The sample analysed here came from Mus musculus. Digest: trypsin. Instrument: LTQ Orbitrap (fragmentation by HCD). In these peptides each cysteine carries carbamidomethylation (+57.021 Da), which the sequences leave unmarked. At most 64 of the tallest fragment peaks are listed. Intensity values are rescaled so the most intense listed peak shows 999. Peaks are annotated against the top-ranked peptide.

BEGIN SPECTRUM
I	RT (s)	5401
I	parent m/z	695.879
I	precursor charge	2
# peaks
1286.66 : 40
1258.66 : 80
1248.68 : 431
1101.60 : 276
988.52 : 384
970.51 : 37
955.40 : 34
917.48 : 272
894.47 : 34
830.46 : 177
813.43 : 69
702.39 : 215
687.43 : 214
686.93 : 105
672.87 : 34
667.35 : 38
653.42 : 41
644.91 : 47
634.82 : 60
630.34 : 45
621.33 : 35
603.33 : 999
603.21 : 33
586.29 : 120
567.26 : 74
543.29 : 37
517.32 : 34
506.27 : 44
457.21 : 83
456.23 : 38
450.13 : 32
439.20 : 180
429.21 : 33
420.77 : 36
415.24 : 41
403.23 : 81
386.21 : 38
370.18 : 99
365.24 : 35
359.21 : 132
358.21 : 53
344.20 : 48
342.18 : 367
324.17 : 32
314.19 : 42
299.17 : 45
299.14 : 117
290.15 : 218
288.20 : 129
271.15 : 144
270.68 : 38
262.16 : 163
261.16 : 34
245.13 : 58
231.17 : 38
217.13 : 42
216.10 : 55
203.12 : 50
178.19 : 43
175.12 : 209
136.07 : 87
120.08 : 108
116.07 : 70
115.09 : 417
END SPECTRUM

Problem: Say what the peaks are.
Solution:
- a_1, 115.09
- immonium F, 120.08
- y_1, 175.12
- internal-SQ, 216.10
- y_2-NH3, 245.13
- internal-FL, 261.16
- b_2, 290.15
- y_3-NH3, 342.18
- internal-VPF, 344.20
- y_3, 359.21
- b_3-NH3, 386.21
- b_3, 403.23
- internal-PFPS, 429.21
- y_4, 506.27
- b_5-H2O, 543.29
- y_5-NH3, 586.29
- y_5, 603.33
- y_6, 702.39
- y_7-NH3, 813.43
- y_7, 830.46
- y_8, 917.48
- y_9-H2O, 970.51
- y_9, 988.52
- y_10, 1101.60
- y_11, 1248.68

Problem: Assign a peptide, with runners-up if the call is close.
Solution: {"(me2)-NFLASQVPFPSR": "90%"}

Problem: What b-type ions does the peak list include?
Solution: b2 and b3.